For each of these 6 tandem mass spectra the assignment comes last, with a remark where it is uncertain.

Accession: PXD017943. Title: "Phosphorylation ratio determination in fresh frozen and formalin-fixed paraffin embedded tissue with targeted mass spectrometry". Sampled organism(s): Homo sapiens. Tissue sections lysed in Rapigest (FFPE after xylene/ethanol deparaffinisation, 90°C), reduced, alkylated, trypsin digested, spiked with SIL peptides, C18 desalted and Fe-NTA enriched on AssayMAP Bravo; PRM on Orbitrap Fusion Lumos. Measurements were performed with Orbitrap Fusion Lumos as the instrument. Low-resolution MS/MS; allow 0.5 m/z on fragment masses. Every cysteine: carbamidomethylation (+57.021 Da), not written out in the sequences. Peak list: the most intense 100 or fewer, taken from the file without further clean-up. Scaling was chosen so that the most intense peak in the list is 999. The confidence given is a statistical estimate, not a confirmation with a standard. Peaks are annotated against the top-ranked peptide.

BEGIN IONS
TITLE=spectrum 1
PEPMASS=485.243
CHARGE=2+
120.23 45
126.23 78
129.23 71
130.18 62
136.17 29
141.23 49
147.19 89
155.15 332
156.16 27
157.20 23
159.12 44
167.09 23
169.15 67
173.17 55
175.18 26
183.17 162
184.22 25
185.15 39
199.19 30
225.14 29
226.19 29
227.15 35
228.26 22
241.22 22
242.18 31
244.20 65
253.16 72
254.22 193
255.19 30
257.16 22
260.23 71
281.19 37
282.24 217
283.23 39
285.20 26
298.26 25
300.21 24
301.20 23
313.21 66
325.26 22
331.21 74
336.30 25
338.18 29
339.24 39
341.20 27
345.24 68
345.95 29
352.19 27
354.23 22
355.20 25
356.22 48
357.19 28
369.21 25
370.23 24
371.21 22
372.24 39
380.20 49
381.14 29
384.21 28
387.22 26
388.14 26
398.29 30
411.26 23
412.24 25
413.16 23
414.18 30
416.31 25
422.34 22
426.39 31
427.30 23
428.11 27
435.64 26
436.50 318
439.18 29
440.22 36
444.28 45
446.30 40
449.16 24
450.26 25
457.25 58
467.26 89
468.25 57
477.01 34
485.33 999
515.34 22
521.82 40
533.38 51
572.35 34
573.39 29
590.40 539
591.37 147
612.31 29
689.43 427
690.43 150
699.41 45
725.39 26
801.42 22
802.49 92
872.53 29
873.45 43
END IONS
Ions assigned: 147.19 y(1), 260.23 y(2), 446.30 y(3), 533.38 y(4), 590.40 y(5), 689.43 y(6), 345.24 y(6)²⁺, 802.49 y(7), 281.19 b(2), 380.20 b(3), 129.23 y(1)-H2O, 242.18 y(2)-H2O, 515.34 y(4)-H2O, 572.35 y(5)-H2O, 183.17 b(2)-H3PO4, 282.24 b(3)-H3PO4, 339.24 b(4)-H3PO4, 426.39 b(5)-H3PO4, 612.31 b(6)-H3PO4, 725.39 b(7)-H3PO4, 253.16 a(2), 352.19 a(3), 436.50 prec-H3PO4²⁺, 159.12 immonium W, 591.37 y(5) iso1, 690.43 y(6) iso1
Assignment: S[Phospho]LVGSWLK 99%
Elemental formula: C42H69N10O14P | Protein match: Uncharacterized protein KIAA0930 (KIAA0930, Q6ICG6) | Position in protein: 358-365 | Observed mass: 968.471 Da

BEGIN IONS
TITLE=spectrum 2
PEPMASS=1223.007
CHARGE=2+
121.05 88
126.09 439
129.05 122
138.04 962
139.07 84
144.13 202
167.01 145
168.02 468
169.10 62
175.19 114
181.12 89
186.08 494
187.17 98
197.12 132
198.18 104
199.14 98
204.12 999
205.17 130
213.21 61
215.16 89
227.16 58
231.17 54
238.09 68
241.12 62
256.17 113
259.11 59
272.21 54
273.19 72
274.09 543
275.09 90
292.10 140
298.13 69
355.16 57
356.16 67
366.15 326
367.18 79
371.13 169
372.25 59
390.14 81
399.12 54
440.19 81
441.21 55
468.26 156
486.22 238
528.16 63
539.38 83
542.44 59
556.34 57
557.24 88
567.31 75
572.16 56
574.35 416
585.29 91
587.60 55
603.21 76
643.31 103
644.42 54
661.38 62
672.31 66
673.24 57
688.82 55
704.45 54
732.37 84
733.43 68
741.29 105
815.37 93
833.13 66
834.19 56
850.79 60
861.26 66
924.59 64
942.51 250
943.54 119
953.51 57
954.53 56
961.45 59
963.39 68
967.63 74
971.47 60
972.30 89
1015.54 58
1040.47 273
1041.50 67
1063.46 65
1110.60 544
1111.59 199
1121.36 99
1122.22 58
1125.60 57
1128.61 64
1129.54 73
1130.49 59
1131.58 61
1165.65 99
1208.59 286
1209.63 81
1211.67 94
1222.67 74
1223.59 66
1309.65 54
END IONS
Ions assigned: 175.19 y(1), 390.14 y(3), 574.35 y(5), 741.29 y(6), 1040.47 y(9), 1208.59 y(11), 1309.65 y(12), 231.17 b(2), 556.34 y(5)-H2O, 557.24 y(5)-NH3, 942.51 y(9)-H3PO4, 1110.60 y(11)-H3PO4, 1211.67 y(12)-H3PO4, 1015.54 y(20)-H3PO4²⁺, 213.21 b(2)-H2O, 971.47 b(10)-H2O, 961.45 a(10), 643.31 y(6)-H3PO4 or b(7)-NH3, 1041.50 y(9) iso1, 1209.63 y(11) iso1
Assignment: ETSSPGTDDVFTPAPSDS[Phospho]PSSQR 90%; ETSSPGTDDVFTPAPS[Phospho]DSPSSQR 10%
Elemental formula: C97H150N27O45P | Protein match: Sodium/hydrogen exchanger 1 (SLC9A1, P19634) | Position in protein: 768-790 | Observed mass: 2443.999 Da

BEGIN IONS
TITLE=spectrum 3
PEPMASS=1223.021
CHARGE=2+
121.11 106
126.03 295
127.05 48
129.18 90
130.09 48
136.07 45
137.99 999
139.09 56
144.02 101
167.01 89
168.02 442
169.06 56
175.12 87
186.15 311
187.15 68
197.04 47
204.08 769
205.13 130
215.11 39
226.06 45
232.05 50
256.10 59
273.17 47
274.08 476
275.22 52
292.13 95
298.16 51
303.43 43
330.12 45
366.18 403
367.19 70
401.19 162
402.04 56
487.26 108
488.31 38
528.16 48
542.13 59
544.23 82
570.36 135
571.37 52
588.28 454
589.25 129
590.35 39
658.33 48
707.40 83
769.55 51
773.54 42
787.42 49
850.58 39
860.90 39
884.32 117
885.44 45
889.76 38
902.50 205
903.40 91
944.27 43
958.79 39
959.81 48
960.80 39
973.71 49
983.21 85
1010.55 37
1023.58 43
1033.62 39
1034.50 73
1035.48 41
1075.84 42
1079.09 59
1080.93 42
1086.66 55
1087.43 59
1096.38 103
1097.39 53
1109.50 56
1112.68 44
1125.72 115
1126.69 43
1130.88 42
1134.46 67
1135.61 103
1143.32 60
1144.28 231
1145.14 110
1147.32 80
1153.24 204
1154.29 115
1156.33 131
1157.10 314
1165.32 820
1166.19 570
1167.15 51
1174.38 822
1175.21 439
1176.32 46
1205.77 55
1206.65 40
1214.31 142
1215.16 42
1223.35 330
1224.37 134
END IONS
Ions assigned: 175.12 y(1), 487.26 y(4), 588.28 y(5), 850.58 y(7), 1034.50 y(9), 401.19 b(3), 658.33 b(6), 787.42 b(7), 902.50 b(8), 570.36 y(5)-H2O, 528.16 b(5)-NH3, 884.32 b(8)-H2O, 1174.38 prec-H3PO4²⁺, 1214.31 prec-H2O²⁺, 402.04 b(3) iso1, 589.25 y(5) iso1, 903.40 b(8) iso1, 1035.48 y(9) iso1
Assignment: ERDSGLEDGRES[Phospho]PSFDTPSQR 85%; ERDSGLEDGRESPS[Phospho]FDTPSQR 10%
Elemental formula: C95H150N31O43P | Protein match: Sodium-driven chloride bicarbonate exchanger (SLC4A10, Q6U841) | Position in protein: 78-98 | Observed mass: 2444.027 Da

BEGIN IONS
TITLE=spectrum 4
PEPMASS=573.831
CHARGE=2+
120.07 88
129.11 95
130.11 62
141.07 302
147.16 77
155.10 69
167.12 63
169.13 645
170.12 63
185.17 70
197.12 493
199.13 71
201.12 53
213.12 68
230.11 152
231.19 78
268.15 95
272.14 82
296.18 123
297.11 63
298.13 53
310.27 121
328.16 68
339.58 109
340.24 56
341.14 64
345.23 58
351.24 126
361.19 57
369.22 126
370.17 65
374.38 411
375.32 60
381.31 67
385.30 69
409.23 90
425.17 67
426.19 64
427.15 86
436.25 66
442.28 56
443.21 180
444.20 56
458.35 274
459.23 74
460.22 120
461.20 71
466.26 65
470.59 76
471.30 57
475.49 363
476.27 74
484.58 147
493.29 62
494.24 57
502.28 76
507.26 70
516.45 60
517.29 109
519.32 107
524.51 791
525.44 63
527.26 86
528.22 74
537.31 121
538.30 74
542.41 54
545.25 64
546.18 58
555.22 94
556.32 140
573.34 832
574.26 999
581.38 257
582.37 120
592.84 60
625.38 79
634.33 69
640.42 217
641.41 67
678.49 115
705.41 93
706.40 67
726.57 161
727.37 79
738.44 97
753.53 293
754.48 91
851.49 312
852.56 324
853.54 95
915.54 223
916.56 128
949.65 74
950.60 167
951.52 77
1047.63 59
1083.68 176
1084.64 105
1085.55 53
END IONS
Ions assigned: 147.16 y(1), 361.19 y(3), 458.35 y(4), 625.38 y(5), 738.44 y(6), 851.49 y(7), 950.60 y(8), 1047.63 y(9), 197.12 b(2), 296.18 b(3), 409.23 b(4), 129.11 y(1)-H2O, 527.26 y(5)-H3PO4, 640.42 y(6)-H3PO4, 753.53 y(7)-H3PO4, 852.56 y(8)-H3PO4, 949.65 y(9)-H3PO4, 475.49 y(9)-H3PO4²⁺, 169.13 a(2), 268.15 a(3), 381.31 a(4), 459.23 y(4) iso1, 641.41 y(6)-H3PO4 iso1, 754.48 y(7)-H3PO4 iso1, 853.54 y(8)-H3PO4 iso1, 951.52 y(8) iso1
Assignment: VPVLIS[Phospho]PTLK 98%
Elemental formula: C51H92N11O16P | Protein match: Tyrosine-protein kinase ABL2 (ABL2, P42684) | Position in protein: 931-940 | Observed mass: 1145.647 Da

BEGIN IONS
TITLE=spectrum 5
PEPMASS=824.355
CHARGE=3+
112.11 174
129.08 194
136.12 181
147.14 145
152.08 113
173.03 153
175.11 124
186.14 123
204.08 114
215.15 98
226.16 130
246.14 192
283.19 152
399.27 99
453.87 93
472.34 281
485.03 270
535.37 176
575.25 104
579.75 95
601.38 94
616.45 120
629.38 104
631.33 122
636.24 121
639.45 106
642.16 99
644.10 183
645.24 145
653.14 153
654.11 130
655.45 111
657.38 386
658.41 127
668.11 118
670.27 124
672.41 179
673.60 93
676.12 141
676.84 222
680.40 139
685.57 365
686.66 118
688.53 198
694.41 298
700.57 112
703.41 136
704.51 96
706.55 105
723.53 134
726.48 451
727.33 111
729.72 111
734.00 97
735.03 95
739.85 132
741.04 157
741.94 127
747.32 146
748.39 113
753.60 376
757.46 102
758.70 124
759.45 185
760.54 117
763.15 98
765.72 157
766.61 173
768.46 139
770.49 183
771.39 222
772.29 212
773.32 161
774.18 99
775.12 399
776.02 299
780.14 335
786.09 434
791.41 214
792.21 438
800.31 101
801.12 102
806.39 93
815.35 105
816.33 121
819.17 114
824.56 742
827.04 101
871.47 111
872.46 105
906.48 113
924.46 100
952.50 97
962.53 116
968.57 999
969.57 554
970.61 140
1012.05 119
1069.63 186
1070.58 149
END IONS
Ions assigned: 175.11 y(1), 246.14 y(2), 472.34 y(4), 657.38 y(6), 770.49 y(7), 871.47 y(8), 968.57 y(9), 1069.63 y(10), 816.33 b(7), 801.12 b(14)²⁺, 703.41 b(13)-H3PO4²⁺, 658.41 y(6) iso1, 969.57 y(9) iso1, 1070.58 y(10) iso1
Assignment: SS[Phospho]PVNNHHS[Phospho]PGQTPTLGQPEAR 65%; S[Phospho]SPVNNHHS[Phospho]PGQTPTLGQPEAR 20%; S[Phospho]S[Phospho]PVNNHHSPGQTPTLGQPEAR 10%
Observed mass: 2470.043 Da

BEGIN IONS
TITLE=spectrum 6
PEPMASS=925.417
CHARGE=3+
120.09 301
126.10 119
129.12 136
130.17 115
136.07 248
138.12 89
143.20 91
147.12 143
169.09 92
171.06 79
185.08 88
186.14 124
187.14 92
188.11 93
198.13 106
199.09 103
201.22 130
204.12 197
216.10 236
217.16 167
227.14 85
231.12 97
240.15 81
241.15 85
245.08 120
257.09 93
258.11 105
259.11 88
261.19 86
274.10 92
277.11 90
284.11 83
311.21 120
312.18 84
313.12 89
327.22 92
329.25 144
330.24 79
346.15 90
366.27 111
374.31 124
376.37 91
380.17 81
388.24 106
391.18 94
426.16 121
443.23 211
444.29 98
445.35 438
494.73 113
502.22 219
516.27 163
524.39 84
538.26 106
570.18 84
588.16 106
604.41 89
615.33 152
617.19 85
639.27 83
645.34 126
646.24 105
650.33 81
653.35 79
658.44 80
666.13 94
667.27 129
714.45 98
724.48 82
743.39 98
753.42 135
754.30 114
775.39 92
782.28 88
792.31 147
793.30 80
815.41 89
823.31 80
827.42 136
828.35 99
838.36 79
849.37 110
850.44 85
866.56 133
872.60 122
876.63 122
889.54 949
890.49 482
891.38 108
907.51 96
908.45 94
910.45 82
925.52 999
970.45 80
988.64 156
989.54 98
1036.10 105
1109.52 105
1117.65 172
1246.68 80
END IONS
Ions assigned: 147.12 y(1), 388.24 y(3), 516.27 y(4), 645.34 y(5), 792.31 y(6), 889.54 y(7), 445.35 y(7)²⁺, 988.64 y(8), 1117.65 y(9), 216.10 b(2), 329.25 b(3), 443.23 b(4), 866.56 b(7), 1109.52 b(9), 1246.68 y(10)-H2O, 198.13 b(2)-H2O, 311.21 b(3)-H2O, 426.16 b(4)-NH3, 188.11 a(2), 120.09 immonium F, 136.07 immonium Y, 793.30 y(6) iso1, 890.49 y(7) iso1, 989.54 y(8) iso1
Assignment: NTLNPYYNESFS[Phospho]FEVPFEQIQK 75%; NTLNPYYNES[Phospho]FSFEVPFEQIQK 20%
Protein match: Synaptotagmin-1 (SYT1, P21579) | Position in protein: 334-355 | Observed mass: 2773.229 Da